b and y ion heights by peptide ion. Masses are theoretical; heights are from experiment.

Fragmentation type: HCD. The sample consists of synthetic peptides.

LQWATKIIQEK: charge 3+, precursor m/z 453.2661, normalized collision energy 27
147.113 50 y1
242.150 270 b2
276.155 50 y2
315.695 20 y5²⁺
379.742 30 y6²⁺
404.214 60 y3
428.229 10 b3
430.266 80 y7²⁺
465.785 140 y8²⁺
517.298 130 y4
558.824 999 y9²⁺
622.854 200 y10²⁺
630.382 130 y5
728.409 10 b6
758.477 50 y6
841.493 30 b7
859.525 110 y7
930.562 80 y8

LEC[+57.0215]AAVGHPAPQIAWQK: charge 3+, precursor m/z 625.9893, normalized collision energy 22
147.113 10 y1
243.134 400 b2
403.165 140 b3
419.697 30 b8²⁺
435.745 50 y7²⁺
474.202 40 b4
503.742 50 b10²⁺
519.790 80 y9²⁺
532.288 20 y4
616.298 20 b12²⁺
616.830 200 y11²⁺
644.307 30 b6
666.365 130 y12²⁺
701.883 240 y13²⁺
737.402 310 y14²⁺
817.417 999 y15²⁺
838.388 30 b8
870.483 60 y7
881.938 130 y16²⁺
1038.573 60 y9

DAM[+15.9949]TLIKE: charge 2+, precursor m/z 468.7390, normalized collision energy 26
148.060 300 y1
187.071 300 b2
276.155 999 y2
334.107 240 b3
375.707 310 y6²⁺
389.239 320 y3
395.212 20 b7²⁺
411.225 100 y7²⁺
435.154 160 b4
502.324 190 y4
548.238 290 b5
603.371 619 y5
661.323 170 b6
750.407 430 y6

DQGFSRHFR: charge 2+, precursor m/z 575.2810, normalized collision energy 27
175.119 70 y1
244.093 20 b2
322.187 10 y2
453.738 20 y7²⁺
459.246 30 y3
517.768 999 y8²⁺
691.316 20 b6
828.375 10 b7
975.443 40 b8

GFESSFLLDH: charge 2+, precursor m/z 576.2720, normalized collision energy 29
156.077 350 y1
205.097 999 b2
271.104 470 y2
322.674 20 y5²⁺
334.140 170 b3
384.188 460 y3
421.172 50 b4
474.227 10 y8²⁺
497.272 320 y4
508.204 10 b5
547.761 10 y9²⁺
644.340 260 y5
731.372 270 y6
818.404 619 y7
947.447 430 y8

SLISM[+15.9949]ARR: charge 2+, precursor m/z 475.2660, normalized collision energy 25
175.119 999 y1
201.123 666 b2
375.208 333 y6²⁺
775.413 333 b7

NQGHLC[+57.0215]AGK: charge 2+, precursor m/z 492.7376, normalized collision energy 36
147.113 410 y1
204.134 599 y2
243.109 290 b2
275.171 460 y3
300.130 90 b3
343.176 260 y6²⁺
371.687 160 y7²⁺
435.202 999 y4
435.716 70 y8²⁺
437.189 170 b4
548.286 759 y5
550.273 120 b5
685.345 350 y6
710.304 90 b6
742.366 989 y7